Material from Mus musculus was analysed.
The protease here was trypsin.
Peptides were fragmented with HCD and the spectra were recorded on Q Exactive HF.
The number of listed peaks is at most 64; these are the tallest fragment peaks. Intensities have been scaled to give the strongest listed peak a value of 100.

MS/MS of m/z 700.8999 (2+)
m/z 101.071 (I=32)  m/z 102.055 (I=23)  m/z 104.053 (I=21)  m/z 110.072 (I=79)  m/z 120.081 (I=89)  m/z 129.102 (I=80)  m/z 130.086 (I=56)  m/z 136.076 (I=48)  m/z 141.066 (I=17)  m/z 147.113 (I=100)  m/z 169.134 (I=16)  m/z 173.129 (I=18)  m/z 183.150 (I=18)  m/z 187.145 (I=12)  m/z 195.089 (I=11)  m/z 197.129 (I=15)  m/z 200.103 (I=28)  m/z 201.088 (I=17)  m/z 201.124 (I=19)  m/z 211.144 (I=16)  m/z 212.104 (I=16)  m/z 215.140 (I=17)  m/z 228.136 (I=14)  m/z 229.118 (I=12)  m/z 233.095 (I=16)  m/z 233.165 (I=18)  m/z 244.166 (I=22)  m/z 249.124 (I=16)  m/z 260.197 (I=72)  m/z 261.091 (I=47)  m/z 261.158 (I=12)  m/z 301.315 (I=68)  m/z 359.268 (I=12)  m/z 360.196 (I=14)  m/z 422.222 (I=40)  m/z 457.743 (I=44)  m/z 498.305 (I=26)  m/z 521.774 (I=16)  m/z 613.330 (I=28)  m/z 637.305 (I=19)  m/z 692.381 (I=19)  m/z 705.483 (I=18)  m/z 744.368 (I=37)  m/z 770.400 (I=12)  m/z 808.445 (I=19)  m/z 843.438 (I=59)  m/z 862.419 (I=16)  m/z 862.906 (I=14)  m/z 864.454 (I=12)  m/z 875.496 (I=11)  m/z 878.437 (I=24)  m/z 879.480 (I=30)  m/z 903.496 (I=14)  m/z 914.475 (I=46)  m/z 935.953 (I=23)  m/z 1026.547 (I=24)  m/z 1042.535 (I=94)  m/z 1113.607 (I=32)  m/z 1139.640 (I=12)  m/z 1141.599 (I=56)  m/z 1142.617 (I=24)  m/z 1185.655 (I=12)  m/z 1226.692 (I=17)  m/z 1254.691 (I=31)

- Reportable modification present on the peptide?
  Negative.

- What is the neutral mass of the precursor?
  In daltons, 1399.785, from (m/z − 1.00728) × 2.

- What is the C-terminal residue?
  Lysine, K.

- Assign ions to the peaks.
  y1 = 147.113, b9 = 1042.535, y1-H2O = 129.102, y2 = 260.197, b7 = 843.438, b10 = 1141.599, y1-NH3 = 130.086, b8 = 914.475, b8(2+) = 457.743, b7(2+) = 422.222, b6 = 744.368, imm. Q = 101.071, y10-H2O = 1113.607, b11 = 1254.691, b5 = 613.330, internal AQ = 200.103, b4 = 498.305, imm. M = 104.053, parent-NH3(2+) = 692.381, internal ID-CO = 201.124, y11-H2O = 1226.692, b9(2+) = 521.774, y8 = 903.496, internal QV = 228.136, internal ID = 229.118, y3 = 359.268

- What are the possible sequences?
  1) RLIDDMVAQVLK: almost certain, 99%

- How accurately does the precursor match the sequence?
  The m/z should be 700.9001 in theory, so the error is -0.3 ppm.

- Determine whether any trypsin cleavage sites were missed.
  1 (after R1).

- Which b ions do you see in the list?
  b4, b5, b6, b7, b8, b9, b10 and b11.